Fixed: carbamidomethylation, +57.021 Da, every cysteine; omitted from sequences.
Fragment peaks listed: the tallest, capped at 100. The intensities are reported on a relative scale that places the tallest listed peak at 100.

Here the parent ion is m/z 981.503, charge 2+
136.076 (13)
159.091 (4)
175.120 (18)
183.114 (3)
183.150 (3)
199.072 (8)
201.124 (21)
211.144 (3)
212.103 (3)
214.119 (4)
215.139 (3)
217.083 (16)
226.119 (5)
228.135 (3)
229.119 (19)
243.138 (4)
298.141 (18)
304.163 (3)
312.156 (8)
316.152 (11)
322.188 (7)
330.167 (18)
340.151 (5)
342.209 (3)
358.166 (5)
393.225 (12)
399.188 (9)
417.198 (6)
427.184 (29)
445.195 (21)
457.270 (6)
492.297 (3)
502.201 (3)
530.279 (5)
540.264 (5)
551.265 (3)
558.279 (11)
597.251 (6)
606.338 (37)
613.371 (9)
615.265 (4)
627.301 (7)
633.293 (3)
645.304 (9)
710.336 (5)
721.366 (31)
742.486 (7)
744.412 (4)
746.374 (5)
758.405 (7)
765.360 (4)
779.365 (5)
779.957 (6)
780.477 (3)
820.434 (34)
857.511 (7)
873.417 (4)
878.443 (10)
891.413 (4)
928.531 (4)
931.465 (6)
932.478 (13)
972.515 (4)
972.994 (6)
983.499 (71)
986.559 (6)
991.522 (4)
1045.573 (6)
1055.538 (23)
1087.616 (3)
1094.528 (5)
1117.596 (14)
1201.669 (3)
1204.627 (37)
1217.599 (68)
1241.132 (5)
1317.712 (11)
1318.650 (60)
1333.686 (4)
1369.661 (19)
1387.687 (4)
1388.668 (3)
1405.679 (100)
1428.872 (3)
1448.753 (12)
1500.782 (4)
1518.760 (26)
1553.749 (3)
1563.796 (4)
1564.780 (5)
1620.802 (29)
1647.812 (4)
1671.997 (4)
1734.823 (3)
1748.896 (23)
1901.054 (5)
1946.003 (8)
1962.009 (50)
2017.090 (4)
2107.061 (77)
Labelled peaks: y1 = 175.120 | b2 = 214.119 | b6 = 645.304 | y6 = 742.486 | y7 = 857.511 | prec-NH3^2 = 972.994 | y8 = 986.559 | y9 = 1117.596 | y10 = 1204.627 | y11 = 1317.712 | y12 = 1448.753 | y14 = 1620.802 | y15 = 1748.896 | prec = 1962.009
Candidate: VNKGDMLSMEDVLEILR (confidence 99%)
Mods: none | Intensity explained: 18% | Backbone bonds with an ion: 10 of 16 | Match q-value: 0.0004

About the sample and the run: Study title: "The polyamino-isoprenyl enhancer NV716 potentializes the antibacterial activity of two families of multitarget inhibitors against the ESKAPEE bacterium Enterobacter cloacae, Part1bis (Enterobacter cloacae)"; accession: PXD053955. Sample origin: Enterobacter cloacae. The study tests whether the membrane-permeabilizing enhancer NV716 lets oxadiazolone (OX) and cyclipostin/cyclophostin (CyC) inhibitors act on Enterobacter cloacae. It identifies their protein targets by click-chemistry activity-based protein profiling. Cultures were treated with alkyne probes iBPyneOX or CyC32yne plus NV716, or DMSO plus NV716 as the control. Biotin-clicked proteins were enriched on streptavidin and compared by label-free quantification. The sample: strain: ATCC 23355; material: cell lysate; extract: streptavidin enrichment of click-labelled proteins. Cleaved with trypsin. The measurements were made on Q Exactive Plus. The software merged each recognised isotope cluster into one peak at charge 1.